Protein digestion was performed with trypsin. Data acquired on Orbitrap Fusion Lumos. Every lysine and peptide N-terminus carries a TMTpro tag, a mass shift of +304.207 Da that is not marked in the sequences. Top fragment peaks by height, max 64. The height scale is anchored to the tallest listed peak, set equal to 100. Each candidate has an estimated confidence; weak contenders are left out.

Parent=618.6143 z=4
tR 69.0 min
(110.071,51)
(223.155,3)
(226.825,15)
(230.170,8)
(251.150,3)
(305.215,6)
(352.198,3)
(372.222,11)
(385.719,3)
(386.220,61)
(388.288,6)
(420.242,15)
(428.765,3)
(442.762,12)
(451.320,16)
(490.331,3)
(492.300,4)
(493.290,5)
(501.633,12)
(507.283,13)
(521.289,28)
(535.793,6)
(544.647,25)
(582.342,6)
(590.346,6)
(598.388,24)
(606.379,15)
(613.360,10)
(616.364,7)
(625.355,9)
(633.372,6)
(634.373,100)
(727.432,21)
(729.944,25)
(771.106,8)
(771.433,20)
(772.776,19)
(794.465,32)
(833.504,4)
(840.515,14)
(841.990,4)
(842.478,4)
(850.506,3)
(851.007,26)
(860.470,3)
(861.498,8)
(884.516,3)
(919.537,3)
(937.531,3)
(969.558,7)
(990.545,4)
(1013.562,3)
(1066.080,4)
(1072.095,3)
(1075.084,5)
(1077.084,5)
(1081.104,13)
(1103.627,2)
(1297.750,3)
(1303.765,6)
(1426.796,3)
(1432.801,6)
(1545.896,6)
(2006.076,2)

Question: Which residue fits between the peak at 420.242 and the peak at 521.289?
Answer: Gap of 101.047 observed, consistent with residue mass 101.048 for threonine (T).

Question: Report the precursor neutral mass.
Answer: 2470.428 Da. Working: subtract the proton mass 1.00728 from the m/z, then multiply by 4.

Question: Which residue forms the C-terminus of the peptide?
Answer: Lysine, i.e. K.

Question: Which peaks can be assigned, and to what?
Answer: 451.32 y1, 598.39 y2, 727.43 y3, 840.52 y4, 969.56 y5, 729.94 y7++, 794.47 y8++, 851.01 y9++, 919.54 y10++, 613.36 y10+++, 420.24 b1, 521.29 b2, 634.37 b3, 771.43 b4, 386.22 b4++, 884.52 b5, 442.76 b5++, 1013.56 b6, 507.28 b6++, 535.79 b7++, 501.63 b8+++, 544.65 b9+++, 582.34 b10+++, 937.53 b11++, 625.36 b11+++, 616.36 b3-H2O, 493.29 a2, 606.38 a3, 223.16 internal LH-CO, 251.15 internal LH, 352.20 internal TLH, 490.33 internal GK, 110.07 Imm-H, 305.22 tag ion

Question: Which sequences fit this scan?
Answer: DTLHLEGKELEFK [99%]